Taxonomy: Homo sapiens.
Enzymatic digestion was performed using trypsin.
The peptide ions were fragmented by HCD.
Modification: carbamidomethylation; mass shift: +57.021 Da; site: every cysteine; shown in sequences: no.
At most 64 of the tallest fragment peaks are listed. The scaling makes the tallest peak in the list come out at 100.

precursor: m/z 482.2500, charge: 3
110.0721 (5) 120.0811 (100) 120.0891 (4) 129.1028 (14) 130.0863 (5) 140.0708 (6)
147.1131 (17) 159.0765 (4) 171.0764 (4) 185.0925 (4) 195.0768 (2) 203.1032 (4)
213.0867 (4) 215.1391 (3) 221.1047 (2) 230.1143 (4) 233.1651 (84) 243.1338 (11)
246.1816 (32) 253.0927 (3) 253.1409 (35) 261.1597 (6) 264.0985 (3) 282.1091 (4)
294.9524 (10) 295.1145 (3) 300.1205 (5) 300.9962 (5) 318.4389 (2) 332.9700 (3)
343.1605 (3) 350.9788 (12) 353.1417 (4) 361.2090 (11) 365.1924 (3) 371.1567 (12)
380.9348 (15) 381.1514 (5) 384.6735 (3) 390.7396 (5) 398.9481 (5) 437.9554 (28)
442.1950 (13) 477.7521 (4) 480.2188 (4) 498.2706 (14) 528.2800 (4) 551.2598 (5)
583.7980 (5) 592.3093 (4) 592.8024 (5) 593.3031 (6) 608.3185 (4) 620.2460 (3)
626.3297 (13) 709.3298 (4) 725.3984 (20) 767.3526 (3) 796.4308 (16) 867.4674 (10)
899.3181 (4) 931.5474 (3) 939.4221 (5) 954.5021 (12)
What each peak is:
m/z 120.0811: imm(F)
m/z 233.1651: a2
m/z 246.1816: y2
m/z 725.3984: y6
m/z 147.1131: y1
m/z 796.4308: y7
m/z 498.2706: y4
m/z 129.1028: y1-H2O
m/z 626.3297: y5
m/z 954.5021: y9
m/z 361.2090: y3
m/z 243.1338: internal IE
m/z 867.4674: y8
m/z 593.3031: y11²⁺ 13C
m/z 261.1597: b2
m/z 583.7980: y11-H2O²⁺
m/z 110.0721: imm(H)
m/z 592.8024: y11²⁺
m/z 381.1514: internal QHN[+0.9840]
m/z 130.0863: y1-NH3
m/z 528.2800: y10²⁺
m/z 230.1143: internal SAA
m/z 159.0765: internal SA
m/z 477.7521: y9²⁺
m/z 480.2188: internal VQHN[+0.9840]
m/z 365.1924: internal VQH
m/z 215.1391: internal IE-CO
m/z 253.0927: internal HN[+0.9840]
ID: FIETSAAVQHN[+0.9840]VK
Estimated probability: 90%
Mods: deamidation on N11; Chemical formula: C64H101N17O21; Calculated mass: 1443.7358 Da; Share of listed intensity explained: 64%; Cleavages seen: 11 of 12; Protein: GTP-binding protein GEM (GEM, P55040); Position in protein: 217-229; Protein's organism: Homo sapiens; Observed mass: 1443.728 Da; Order taken from the database: F1-I2